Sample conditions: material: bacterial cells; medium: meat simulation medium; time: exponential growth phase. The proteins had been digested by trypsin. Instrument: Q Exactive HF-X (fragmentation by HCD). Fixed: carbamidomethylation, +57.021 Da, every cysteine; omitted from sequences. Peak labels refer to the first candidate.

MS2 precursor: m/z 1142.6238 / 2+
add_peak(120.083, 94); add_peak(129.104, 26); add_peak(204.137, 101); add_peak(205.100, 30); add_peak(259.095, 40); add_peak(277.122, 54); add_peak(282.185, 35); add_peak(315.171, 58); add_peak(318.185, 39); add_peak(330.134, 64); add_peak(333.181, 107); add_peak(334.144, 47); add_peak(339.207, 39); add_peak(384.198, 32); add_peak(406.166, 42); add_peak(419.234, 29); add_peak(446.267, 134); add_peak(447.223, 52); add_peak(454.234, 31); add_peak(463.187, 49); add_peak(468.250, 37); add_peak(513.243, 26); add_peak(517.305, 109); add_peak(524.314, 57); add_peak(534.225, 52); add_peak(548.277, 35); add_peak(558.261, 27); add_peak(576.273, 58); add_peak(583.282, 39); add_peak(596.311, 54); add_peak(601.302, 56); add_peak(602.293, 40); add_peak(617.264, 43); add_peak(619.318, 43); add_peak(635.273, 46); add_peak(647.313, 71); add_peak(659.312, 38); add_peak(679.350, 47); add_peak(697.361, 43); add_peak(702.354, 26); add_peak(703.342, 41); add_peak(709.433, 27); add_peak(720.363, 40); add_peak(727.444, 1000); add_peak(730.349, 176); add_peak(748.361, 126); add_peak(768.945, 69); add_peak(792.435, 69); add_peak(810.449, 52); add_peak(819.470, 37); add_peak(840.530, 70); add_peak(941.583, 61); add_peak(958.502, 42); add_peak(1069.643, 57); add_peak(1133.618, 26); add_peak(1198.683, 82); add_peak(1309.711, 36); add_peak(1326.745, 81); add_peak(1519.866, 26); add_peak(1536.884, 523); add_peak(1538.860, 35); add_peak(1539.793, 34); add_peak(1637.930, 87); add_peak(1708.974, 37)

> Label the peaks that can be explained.
727.444 [y7], 1536.884 [y14], 730.349 [b7-H2O], 446.267 [y4], 748.361 [b7], 517.305 [y5], 333.181 [y3], 204.137 [y2], 120.083 [Imm-F], 1637.930 [y15], 1198.683 [y11], 1326.745 [y12], 647.313 [b6], 840.530 [y8], 768.945 [y14²⁺], 330.134 [internal EEA], 941.583 [y9], 576.273 [b5], 315.171 [y3-H2O], 524.314 [internal PLALE], 1069.643 [y10], 596.311 [internal PIQEQ], 277.122 [internal FE], 463.187 [internal GFEE], 334.144 [internal GFE], 697.361 [internal PIQEQT], 619.318 [a6], 406.166 [internal FEE], 958.502 [b9], 259.095 [internal EE], 720.363 [a7], 318.185 [b3], 339.207 [internal PIQ], 1708.974 [y16], 819.470 [y15²⁺], 468.250 [internal PIQE], 1309.711 [y12-NH3], 548.277 [a5], 282.185 [internal PLA], 1539.793 [b14-H2O], 205.100 [internal GF], 709.433 [y7-H2O], 558.261 [b5-H2O], 1133.618 [p-H2O²⁺], 1519.866 [y14-NH3], 129.104 [y1-H2O]

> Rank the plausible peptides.
  LGFEEATPIQEQTIPLALEGK (prob. 99%)

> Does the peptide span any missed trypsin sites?
It has none.